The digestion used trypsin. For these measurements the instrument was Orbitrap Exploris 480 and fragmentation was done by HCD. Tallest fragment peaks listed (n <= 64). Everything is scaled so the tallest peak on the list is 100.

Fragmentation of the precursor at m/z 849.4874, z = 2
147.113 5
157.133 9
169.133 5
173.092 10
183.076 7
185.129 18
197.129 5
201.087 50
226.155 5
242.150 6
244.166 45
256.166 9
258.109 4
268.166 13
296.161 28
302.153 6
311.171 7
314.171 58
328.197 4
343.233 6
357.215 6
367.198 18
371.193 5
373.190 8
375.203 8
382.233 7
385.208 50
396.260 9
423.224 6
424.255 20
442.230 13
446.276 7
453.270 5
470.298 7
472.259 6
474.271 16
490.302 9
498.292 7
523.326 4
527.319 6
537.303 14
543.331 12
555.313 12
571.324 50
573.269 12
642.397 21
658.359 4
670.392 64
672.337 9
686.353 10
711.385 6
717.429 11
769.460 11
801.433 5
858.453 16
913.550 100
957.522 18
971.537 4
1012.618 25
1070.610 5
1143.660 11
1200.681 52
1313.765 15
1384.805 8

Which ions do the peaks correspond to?
mz,ion
147.113,y1+
157.133,internal AI-CO
169.133,internal VP-CO
173.092,a2+
183.076,b2-H2O+
185.129,internal AI
197.129,internal VP
201.087,b2+
226.155,y2-H2O+
242.150,internal ALG
244.166,y2+
256.166,internal AIA
296.161,b3-H2O+
302.153,internal LGM
311.171,internal PVGG
314.171,b3+
343.233,y3+
357.215,a4+
367.198,b4-H2O+
373.190,internal ALGM
375.203,internal GGLF
385.208,b4+
424.255,internal PVGGL
470.298,a5+
490.302,y4+
498.292,b5+
527.319,a6+
537.303,b6-H2O+
555.313,b6+
571.324,internal PVGGLF
658.359,a7+
686.353,b7+
717.429,y7+
913.550,y9+
1012.618,y10+
1143.660,y11+
1200.681,y12+
1313.765,y13+
1384.805,y14+

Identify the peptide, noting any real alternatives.
1. EAIALGMVPVGGLFVPK - 99%

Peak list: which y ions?
y1, y2, y3, y4, y7, y9, y10, y11, y12, y13 and y14.

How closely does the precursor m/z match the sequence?
Computed m/z 849.4866, giving +1.0 ppm error.

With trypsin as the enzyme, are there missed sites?
Count: 0.

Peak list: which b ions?
b2, b3, b4, b5, b6 and b7.